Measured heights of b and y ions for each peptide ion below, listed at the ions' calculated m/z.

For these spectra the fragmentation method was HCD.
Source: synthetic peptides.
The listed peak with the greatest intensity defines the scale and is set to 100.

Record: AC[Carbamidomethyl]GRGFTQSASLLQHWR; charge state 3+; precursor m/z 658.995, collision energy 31
175.119[38] = y(1)+
232.075[12] = b(2)+
249.632[12] = y(3)++
313.662[4] = y(4)++
325.147[4] = b(6)++
361.198[46] = y(2)+
370.204[14] = y(5)++
375.671[7] = b(7)++
426.746[13] = y(6)++
439.701[16] = b(8)++
445.198[6] = b(4)+
470.262[20] = y(7)++
483.217[19] = b(9)++
498.257[54] = y(3)+
502.219[3] = b(5)+
505.780[12] = y(8)++
518.735[6] = b(10)++
549.296[8] = y(9)++
562.251[12] = b(11)++
613.325[4] = y(10)++
618.793[3] = b(12)++
626.316[91] = y(4)+
649.287[17] = b(6)+
737.383[6] = y(12)++
739.400[100] = y(5)+
750.335[28] = b(7)+
807.894[3] = b(15)++
852.484[38] = y(6)+
872.456[18] = y(15)++
878.394[23] = b(8)+
900.934[3] = b(16)++
939.516[81] = y(7)+
952.471[6] = y(16)++
965.426[14] = b(9)+
1010.553[29] = y(8)+
1036.463[12] = b(10)+
1097.585[35] = y(9)+
1123.495[20] = b(11)+
1236.579[14] = b(12)+
1349.663[6] = b(13)+
1477.722[7] = b(14)+

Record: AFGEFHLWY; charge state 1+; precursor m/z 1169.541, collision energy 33
219.113[6] = b(2)+
276.134[8] = b(3)+
368.160[5] = y(2)+
405.177[14] = b(4)+
552.245[8] = b(5)+
689.304[100] = b(6)+
765.372[3] = y(5)+
802.388[58] = b(7)+
951.436[2] = y(7)+
988.468[11] = b(8)+

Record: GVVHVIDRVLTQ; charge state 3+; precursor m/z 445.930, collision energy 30
147.076[77] = y(1)+
157.097[24] = b(2)+
248.124[31] = y(2)+
256.166[3] = b(3)+
360.706[17] = b(7)++
361.208[4] = y(3)+
393.224[39] = b(4)+
438.756[80] = b(8)++
488.290[100] = b(9)++
492.293[26] = b(5)+
540.812[7] = y(9)++
544.832[69] = b(10)++
590.346[8] = y(10)++
595.356[29] = b(11)++
605.377[5] = b(6)+
616.378[3] = y(5)+
720.404[9] = b(7)+
731.405[7] = y(6)+
844.489[8] = y(7)+
943.557[14] = y(8)+
975.573[7] = b(9)+
1088.657[4] = b(10)+

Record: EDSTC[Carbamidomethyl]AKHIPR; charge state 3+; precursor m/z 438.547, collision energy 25
136.589[2] = y(2)++
175.119[5] = y(1)+
193.132[1] = y(3)++
245.077[8] = b(2)+
261.661[18] = y(4)++
272.172[62] = y(2)+
325.708[6] = y(5)++
361.227[17] = y(6)++
385.256[22] = y(3)+
441.242[67] = y(7)++
491.766[45] = y(8)++
522.315[20] = y(4)+
535.282[100] = y(9)++
570.261[1] = b(10)++
592.796[32] = y(10)++
650.410[2] = y(5)+
721.447[3] = y(6)+

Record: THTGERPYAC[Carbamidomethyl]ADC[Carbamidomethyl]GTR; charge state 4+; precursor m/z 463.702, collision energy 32
175.119[58] = y(1)+
239.114[100] = b(2)+
247.113[18] = y(4)++
276.167[30] = y(2)+
333.188[96] = y(3)+
471.725[57] = b(8)++
493.219[89] = y(4)+
507.244[61] = b(9)++
587.259[52] = b(10)++
608.246[33] = y(5)+
622.777[18] = b(11)++
679.283[16] = y(6)+
680.291[19] = b(12)++

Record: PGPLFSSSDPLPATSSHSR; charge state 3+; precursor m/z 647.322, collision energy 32
155.081[4] = b(2)+
175.119[5] = y(1)+
252.134[2] = b(3)+
262.151[1] = y(2)+
287.141[1] = y(5)++
337.664[3] = y(6)++
365.218[9] = b(4)+
373.183[3] = y(7)++
399.210[2] = y(3)+
421.709[50] = y(8)++
478.251[1] = y(9)++
486.242[4] = y(4)+
512.287[14] = b(5)+
526.778[2] = y(10)++
573.274[10] = y(5)+
599.319[5] = b(6)+
674.322[22] = y(6)+
686.351[3] = b(7)+
745.359[15] = y(7)+
773.383[3] = b(8)+
788.374[1] = y(15)++
842.411[100] = y(8)+
888.410[49] = b(9)+
955.496[2] = y(9)+
985.463[3] = b(10)+
1052.548[5] = y(10)+
1098.547[10] = b(11)+

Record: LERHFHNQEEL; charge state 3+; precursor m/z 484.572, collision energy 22
132.102[18] = y(1)+
243.134[9] = b(2)+
261.145[2] = y(2)+
399.235[1] = b(3)+
410.714[1] = b(6)++
467.736[2] = b(7)++
531.765[7] = b(8)++
596.286[41] = b(9)++
660.808[100] = b(10)++
669.813[1] = y(10)++
820.421[1] = b(6)+

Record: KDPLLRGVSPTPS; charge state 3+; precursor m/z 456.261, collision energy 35
106.050[6] = y(1)+
203.103[100] = y(2)+
244.129[11] = b(2)+
304.150[1] = y(3)+
341.182[2] = b(3)+
362.229[3] = b(6)++
390.740[1] = b(7)++
440.274[2] = b(8)++
454.266[1] = b(4)+
483.790[8] = b(9)++
532.317[2] = b(10)++
582.840[5] = b(11)++
723.451[5] = b(6)+
780.473[1] = b(7)+
879.541[1] = b(8)+
966.573[1] = b(9)+

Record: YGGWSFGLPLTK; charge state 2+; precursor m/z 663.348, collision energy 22
147.113[9] = y(1)+
221.092[17] = b(2)+
248.160[13] = y(2)+
278.114[17] = b(3)+
361.245[3] = y(3)+
431.755[1] = y(8)++
458.297[100] = y(4)+
464.193[38] = b(4)+
524.795[7] = y(9)++
551.225[15] = b(5)+
553.306[7] = y(10)++
571.381[9] = y(5)+
581.816[3] = y(11)++
628.403[58] = y(6)+
698.293[12] = b(6)+
755.315[3] = b(7)+
775.471[41] = y(7)+
862.503[81] = y(8)+
868.399[20] = b(8)+
965.452[1] = b(9)+
1048.583[7] = y(9)+
1078.536[3] = b(10)+
1105.604[11] = y(10)+
1162.625[9] = y(11)+
1179.583[3] = b(11)+

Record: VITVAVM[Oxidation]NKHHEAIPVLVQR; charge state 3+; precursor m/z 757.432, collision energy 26
175.119[16] = y(1)+
213.160[38] = b(2)+
303.178[5] = y(2)+
314.207[23] = b(3)+
356.229[8] = y(6)++
402.246[4] = y(3)+
413.276[5] = b(4)+
484.313[5] = b(5)+
581.341[26] = y(10)++
623.840[14] = b(11)++
649.870[11] = y(11)++
688.361[20] = b(12)++
711.451[91] = y(6)+
723.880[17] = b(13)++
770.939[7] = y(13)++
780.422[53] = b(14)++
824.535[9] = y(7)+
844.457[10] = y(14)++
844.460[10] = b(8)+
893.991[27] = y(15)++
895.572[16] = y(8)+
929.509[66] = y(16)++
979.044[24] = y(17)++
1024.615[9] = y(9)+
1029.568[100] = y(18)++

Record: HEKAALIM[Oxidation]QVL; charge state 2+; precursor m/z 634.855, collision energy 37
132.102[30] = y(1)+
231.170[23] = y(2)+
267.109[95] = b(2)+
325.685[18] = b(6)++
359.229[5] = y(3)+
382.227[29] = b(7)++
395.204[16] = b(3)+
455.744[28] = b(8)++
466.241[20] = b(4)+
506.264[8] = y(4)+
519.774[32] = b(9)++
537.278[58] = b(5)+
650.362[100] = b(6)+
763.446[88] = b(7)+
910.482[30] = b(8)+
1038.540[9] = b(9)+
1137.609[2] = b(10)+

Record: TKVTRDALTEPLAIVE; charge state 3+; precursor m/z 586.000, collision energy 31
148.060[86] = y(1)+
230.150[6] = b(2)+
247.129[87] = y(2)+
329.218[2] = b(3)+
351.201[1] = b(6)++
360.213[2] = y(3)+
386.719[1] = b(7)++
430.266[1] = b(4)+
431.250[1] = y(4)+
443.261[2] = b(8)++
493.785[5] = b(9)++
558.306[44] = b(10)++
586.367[2] = b(5)+
606.833[57] = b(11)++
663.375[62] = b(12)++
663.867[40] = y(12)++
698.893[100] = b(13)++
701.394[2] = b(6)+
755.435[13] = b(14)++
772.431[3] = b(7)+
804.970[1] = b(15)++
885.515[7] = b(8)+
984.561[1] = y(9)+
986.563[3] = b(9)+
1055.598[1] = y(10)+
1115.605[20] = b(10)+
1212.658[1] = b(11)+
1325.742[1] = b(12)+
1326.726[1] = y(12)+
1396.779[6] = b(13)+
1509.864[1] = b(14)+

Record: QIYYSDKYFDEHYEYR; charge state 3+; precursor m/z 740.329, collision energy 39
175.119[52] = y(1)+
242.150[17] = b(2)+
338.182[100] = y(2)+
384.177[25] = y(5)++
405.213[5] = b(3)+
467.225[25] = y(3)+
579.746[4] = y(8)++
630.288[72] = y(4)+
661.278[4] = y(9)++
725.325[4] = y(10)++
767.347[64] = y(5)+
896.390[73] = y(6)+
1011.417[49] = y(7)+
1158.485[84] = y(8)+
1321.548[66] = y(9)+
1449.643[9] = y(10)+

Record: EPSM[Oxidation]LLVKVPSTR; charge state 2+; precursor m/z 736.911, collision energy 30
175.119[18] = y(1)+
276.167[3] = y(2)+
460.251[100] = y(4)+
461.170[3] = b(4)+
559.320[42] = y(5)+
574.254[3] = b(5)+
623.863[21] = y(11)++
672.389[36] = y(12)++
687.415[72] = y(6)+
786.483[71] = y(7)+
899.567[47] = y(8)+
1012.651[17] = y(9)+
1013.570[4] = b(9)+
1246.719[4] = y(11)+